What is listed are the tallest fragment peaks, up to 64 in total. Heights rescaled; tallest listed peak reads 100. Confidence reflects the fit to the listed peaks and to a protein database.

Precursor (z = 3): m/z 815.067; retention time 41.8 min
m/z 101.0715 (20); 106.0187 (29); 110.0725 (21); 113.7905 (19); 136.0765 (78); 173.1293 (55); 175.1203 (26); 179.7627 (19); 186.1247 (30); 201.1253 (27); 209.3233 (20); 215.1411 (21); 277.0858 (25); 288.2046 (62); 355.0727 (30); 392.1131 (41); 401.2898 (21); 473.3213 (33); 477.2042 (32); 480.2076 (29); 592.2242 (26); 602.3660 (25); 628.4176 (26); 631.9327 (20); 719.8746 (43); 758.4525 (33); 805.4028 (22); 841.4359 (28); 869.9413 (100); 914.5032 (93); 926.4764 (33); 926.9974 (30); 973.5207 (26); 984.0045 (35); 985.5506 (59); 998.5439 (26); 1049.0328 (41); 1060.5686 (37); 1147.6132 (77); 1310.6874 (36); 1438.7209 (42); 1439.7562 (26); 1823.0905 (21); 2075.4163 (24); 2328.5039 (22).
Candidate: SLM[+15.9949]EDIGGSVGAYSSSQGVEGIRK (confidence 0.99)
PTMs: oxidation on M3
Cleavages seen: 12 of 23
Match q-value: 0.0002
Assignments: [(869.9413, "y18^2"), (136.0765, "imm. Y"), (1147.6132, "y11"), (173.1293, "a2"), (719.8746, "y14^2"), (1438.7209, "y14"), (392.1131, "int. M[+15.9949]ED"), (1060.5686, "y10"), (1310.6874, "y12"), (984.0045, "y20^2"), (758.4525, "y7"), (473.3213, "y4"), (926.4764, "y19^2"), (477.2042, "b4"), (841.4359, "y17^2"), (201.1253, "b2"), (592.2242, "b5"), (277.0858, "int. M[+15.9949]E"), (602.3660, "y5"), (101.0715, "imm. Q")]

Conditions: Organism of origin: Saccharomyces cerevisiae. The sample: material: mitochondria; genotype: wild type; method: Orbitrap Exploris 480, DDA positive mode. For digestion, trypsin was used. Fragmentation used: HCD.